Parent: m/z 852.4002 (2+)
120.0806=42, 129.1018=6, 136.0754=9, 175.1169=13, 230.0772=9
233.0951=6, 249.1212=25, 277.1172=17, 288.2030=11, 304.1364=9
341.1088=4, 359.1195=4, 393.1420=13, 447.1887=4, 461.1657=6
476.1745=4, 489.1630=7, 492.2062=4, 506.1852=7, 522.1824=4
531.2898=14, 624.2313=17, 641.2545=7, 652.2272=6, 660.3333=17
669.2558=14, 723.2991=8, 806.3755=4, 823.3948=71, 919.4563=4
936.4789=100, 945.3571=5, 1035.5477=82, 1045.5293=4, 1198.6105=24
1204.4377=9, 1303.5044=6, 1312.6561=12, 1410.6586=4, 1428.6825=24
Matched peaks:
imm. F	120.0806
imm. Y	136.0754
y1	175.1169
internal-DN	230.0772
a2	249.1212
b2	277.1172
y2	288.2030
internal-EDN-H2O	341.1088
internal-EDN	359.1195
internal-DNY	393.1420
b4-NH3	489.1630
internal-DNYV	492.2062
b4	506.1852
internal-EDNY	522.1824
y4	531.2898
a5	641.2545
b5-NH3	652.2272
y5	660.3333
b5	669.2558
y6-NH3	806.3755
y6	823.3948
y7-NH3	919.4563
y7	936.4789
y8	1035.5477
y9	1198.6105
y10	1312.6561
y11-NH3	1410.6586
Likeliest peptide: FEDNYVIYENEIR
Assignment confidence: confident
Competing matches: none
Mods: none | Monoisotopic mass: 1702.7839 Da | Mass error: +1.2 ppm | Backbone bonds with an ion: 10 of 12 | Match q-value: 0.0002 | From protein: Zona pellucida sperm-binding protein 2-like (ZP4, A0AAD8G9N8) | Location: 660-672 | Precursor neutral mass: 1702.786 Da | Order taken from the database: F1-E2, N10-E11

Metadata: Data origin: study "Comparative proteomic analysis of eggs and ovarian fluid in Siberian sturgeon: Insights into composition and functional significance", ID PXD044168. In terms of species, the sample is from Acipenser baerii. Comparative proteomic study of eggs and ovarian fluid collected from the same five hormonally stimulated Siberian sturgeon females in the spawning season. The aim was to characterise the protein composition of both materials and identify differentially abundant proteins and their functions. Digestion: trypsin. Instrument for these spectra: Orbitrap Exploris 480.